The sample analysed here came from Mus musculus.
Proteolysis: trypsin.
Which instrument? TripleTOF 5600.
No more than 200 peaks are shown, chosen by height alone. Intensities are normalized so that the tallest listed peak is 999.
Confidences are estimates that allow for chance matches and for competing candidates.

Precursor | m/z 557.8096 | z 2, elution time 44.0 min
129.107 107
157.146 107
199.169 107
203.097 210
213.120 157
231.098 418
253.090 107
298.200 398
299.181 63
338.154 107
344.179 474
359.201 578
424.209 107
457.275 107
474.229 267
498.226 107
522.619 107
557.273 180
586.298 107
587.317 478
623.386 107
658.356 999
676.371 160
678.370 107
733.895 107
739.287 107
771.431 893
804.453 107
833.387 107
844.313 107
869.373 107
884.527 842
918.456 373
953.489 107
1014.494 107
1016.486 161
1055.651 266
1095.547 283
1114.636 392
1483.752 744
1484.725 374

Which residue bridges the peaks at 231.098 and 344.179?
Observed 113.081, residue mass 113.084, matched to leucine or isoleucine (L/I).

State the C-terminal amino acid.
Arginine, written R.

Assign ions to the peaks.
y3 +PSR (359.201) | y4 +D (474.229) | y5 +L (587.317) | y6 +A (658.356) | y7 +L (771.431) | y8 +L (884.527) | b2 +TE (231.098) | b3 +L (344.179) | b6-18 (623.386)

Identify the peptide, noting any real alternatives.
  TELLALDPSR: 99%